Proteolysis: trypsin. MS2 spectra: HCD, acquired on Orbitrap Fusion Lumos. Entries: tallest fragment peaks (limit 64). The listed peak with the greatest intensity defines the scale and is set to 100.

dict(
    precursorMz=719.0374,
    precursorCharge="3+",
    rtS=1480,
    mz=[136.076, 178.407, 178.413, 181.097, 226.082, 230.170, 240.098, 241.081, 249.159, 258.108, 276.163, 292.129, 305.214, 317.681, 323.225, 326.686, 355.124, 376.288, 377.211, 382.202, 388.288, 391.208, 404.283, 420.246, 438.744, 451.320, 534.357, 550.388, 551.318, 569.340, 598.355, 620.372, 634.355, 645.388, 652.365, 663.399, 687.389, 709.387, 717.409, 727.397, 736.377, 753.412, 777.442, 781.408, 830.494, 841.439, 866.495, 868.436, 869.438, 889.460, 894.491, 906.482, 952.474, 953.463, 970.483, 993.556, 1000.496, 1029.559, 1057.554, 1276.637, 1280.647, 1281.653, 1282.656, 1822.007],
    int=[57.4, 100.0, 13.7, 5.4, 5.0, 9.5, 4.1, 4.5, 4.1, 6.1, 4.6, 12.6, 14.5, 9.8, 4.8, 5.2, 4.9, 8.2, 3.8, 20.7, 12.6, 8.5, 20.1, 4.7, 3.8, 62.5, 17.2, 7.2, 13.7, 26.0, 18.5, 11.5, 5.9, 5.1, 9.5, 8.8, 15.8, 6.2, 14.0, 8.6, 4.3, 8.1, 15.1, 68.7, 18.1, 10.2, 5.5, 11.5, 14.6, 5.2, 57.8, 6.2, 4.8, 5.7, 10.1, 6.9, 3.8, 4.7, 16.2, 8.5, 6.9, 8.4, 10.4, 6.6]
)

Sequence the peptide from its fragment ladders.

Taking the precursor at m/z 719.0374 with its charge of 3+, we get a neutral mass of 2154.090 Da.

y ladder (C-terminus first), start = water + proton (19.018):
y1 451.320: +432.302 = K(+304.21)
y2 598.355: +147.035 = M(+15.99)
y3 727.397: +129.042 = E
y4 841.439: +114.042 = N
y5 970.483: +129.044 = E
Subtracting the last y ion from MH+: 1184.61 = an unread stretch

Take a proton (1.007) as the start and read the b series from the N-terminus:
b1 404.283: +403.276 = V with the terminal +304.21
b2 551.318: +147.035 = M(+15.99)
b3 652.365: +101.047 = T
b4 781.408: +129.043 = E
b5 894.491: +113.083 = L/I
b6 1057.554: +163.063 = Y

Between the cleavages of b 1057.554 and y 970.483, by the precursor mass: 128.07 = Q

The sequence assigned to this spectrum is [TMTpro]-VM[Oxidation]TELYQENEM[Oxidation]K[TMTpro], and its computed mass is 2154.083 Da. Caveat: nothing in these steps tells L from I.

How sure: 0.99
Assigned peaks: 781.408 (b4); 451.320 (y1); 894.491 (b5); 136.076 (imm. Y); 404.283 (b1); 598.355 (y2); 830.494 (b5-CH4SO); 534.357 (y2-CH4SO); 1057.554 (b6); 777.442 (y4-CH4SO); 305.214 (cleaved tag); 717.409 (b4-CH4SO); 551.318 (b2); 292.129 (internal-YQ); 841.439 (y4); 970.483 (y5); 652.365 (b3); 663.399 (y3-CH4SO); 727.397 (y3); 376.288 (a1); 753.412 (a4); 993.556 (b6-CH4SO); 709.387 (y3-H2O); 906.482 (y5-CH4SO); 258.108 (internal-QE); 634.355 (b3-H2O); 953.463 (y5-NH3); 866.495 (a5); 952.474 (y5-H2O); 1029.559 (a6); 240.098 (internal-QE-H2O)